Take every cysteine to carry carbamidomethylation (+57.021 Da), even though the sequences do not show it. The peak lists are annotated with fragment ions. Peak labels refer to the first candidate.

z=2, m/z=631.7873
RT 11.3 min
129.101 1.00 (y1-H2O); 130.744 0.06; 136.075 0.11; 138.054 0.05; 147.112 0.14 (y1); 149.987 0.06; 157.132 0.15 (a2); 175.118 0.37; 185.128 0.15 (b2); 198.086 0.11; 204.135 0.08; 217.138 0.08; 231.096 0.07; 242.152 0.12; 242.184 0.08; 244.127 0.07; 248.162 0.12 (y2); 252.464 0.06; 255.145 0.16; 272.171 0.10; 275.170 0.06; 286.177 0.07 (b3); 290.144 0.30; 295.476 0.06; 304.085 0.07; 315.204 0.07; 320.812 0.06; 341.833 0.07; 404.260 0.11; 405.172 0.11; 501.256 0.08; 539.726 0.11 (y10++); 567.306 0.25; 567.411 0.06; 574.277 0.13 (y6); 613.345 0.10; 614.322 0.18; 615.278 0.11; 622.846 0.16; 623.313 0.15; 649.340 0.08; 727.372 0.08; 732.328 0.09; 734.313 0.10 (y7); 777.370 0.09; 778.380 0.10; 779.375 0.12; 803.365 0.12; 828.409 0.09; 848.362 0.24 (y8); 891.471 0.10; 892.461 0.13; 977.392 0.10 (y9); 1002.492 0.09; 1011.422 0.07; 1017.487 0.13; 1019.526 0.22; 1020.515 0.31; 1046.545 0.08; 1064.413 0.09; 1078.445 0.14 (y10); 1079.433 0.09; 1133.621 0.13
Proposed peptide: LATENCGGPDTK
Certainty: confident
Competing matches: none in contention
Mods: only the fixed ones
Chemical formula: C50H83N15O21S
Monoisotopic mass: 1261.5609 Da
Error: -0.6 ppm
Explained intensity: 30%
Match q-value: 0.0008
From protein: Anaphase-promoting complex subunit 1 (apc-17, Q17883)
Position in protein: 86-97
Species: Caenorhabditis elegans

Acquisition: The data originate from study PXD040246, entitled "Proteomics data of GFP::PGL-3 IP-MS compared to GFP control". The sample was sourced from Caenorhabditis elegans. Sample conditions: material: embryos; treatment: heat stress (26 °C); extract: GFP-Trap immunoprecipitation. Proteins were digested with trypsin. MS/MS on Orbitrap Exploris 480, fragmentation by HCD.